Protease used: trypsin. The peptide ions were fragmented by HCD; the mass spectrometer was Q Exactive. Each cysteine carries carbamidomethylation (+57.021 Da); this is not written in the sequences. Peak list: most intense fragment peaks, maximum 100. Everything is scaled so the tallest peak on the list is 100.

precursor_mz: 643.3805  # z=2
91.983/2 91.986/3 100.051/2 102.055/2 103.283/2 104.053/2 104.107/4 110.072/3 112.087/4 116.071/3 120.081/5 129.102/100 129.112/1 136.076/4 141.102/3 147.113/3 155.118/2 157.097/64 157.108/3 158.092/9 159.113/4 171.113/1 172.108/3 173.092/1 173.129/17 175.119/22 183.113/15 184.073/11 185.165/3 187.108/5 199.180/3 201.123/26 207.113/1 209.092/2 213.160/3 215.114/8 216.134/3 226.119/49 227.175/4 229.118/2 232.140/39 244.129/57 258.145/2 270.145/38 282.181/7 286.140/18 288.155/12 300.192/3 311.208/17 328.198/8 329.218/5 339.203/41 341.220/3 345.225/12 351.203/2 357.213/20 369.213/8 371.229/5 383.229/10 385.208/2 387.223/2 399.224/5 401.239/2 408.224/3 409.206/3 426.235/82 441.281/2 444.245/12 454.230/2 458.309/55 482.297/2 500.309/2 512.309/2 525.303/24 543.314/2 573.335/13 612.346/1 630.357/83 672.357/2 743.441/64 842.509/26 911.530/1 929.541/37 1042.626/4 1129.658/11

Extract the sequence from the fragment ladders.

Since the precursor at m/z 643.3805 has charge 2+, its neutral mass is 1284.746 Da.

y series, read from the C-terminus, starting from water plus a proton (19.018):
y1 175.119: +156.101 = R
y2 232.140: +57.021 = G
y3 345.225: +113.085 = L/I
y4 458.309: +113.084 = L/I
y5 573.335: +115.026 = D
y6 630.357: +57.022 = G
y7 743.441: +113.084 = L/I
y8 842.509: +99.068 = V
y9 929.541: +87.032 = S
y10 1042.626: +113.085 = L/I
y11 1129.658: +87.032 = S
Remaining mass between the last y ion and MH+: 156.10 = a gap, perhaps R, or G + V

b ladder as read from the N-terminus, with a proton (1.007) as the base:
b? 157.097: +156.090 = a gap, perhaps R, or G + V
b? 244.129: +87.032 = S
b? 357.213: +113.084 = L/I
b? 444.245: +87.032 = S
b? 543.314: +99.069 = V

That gives [gap 156.090]SLSVLGDLLGR; these steps do not settle the rest. Leu and Ile weigh the same, so both are written L.

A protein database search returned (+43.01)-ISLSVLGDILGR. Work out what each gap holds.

156.090: (+43.01)-I, 156.090 by calculation
Its calculated mass is 1284.740 Da, and the precursor gives 1284.746.

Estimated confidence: very likely, 90%
Explained peaks: 112.087 is imm. R-NH3; 129.102 is a1; 129.112 is imm. R; 157.097 is b1; 157.108 is y1-H2O; 158.092 is y1-NH3; 159.113 is int(SV-CO); 171.113 is int(LG); 173.129 is int(SL-CO); 175.119 is y1; 183.113 is int(SL-H2O); 185.165 is int(VL-CO); 187.108 is int(SV); 199.180 is int(IL-CO); 201.123 is int(SL); 213.160 is int(VL); 215.114 is y2-NH3; 216.134 is a2; 226.119 is b2-H2O; 227.175 is int(IL); 229.118 is int(DI); 232.140 is y2; 244.129 is b2; 270.145 is int(SLS-H2O); 282.181 is int(LSV-H2O); 286.140 is int(LGD); 288.155 is int(SLS); 300.192 is int(LSV); 328.198 is y3-NH3; 329.218 is a3; 339.203 is b3-H2O; 345.225 is y3; 357.213 is b3; 385.208 is int(VLGD); 387.223 is int(SLSV); 399.224 is int(LGDI); 426.235 is b4-H2O; 441.281 is y4-NH3; 444.245 is b4; 458.309 is y4; 525.303 is b5-H2O; 543.314 is b5; 573.335 is y5; 612.346 is y6-H2O; 630.357 is y6; 743.441 is y7; 842.509 is y8; 911.530 is y9-H2O; 929.541 is y9; 1042.626 is y10; 1129.658 is y11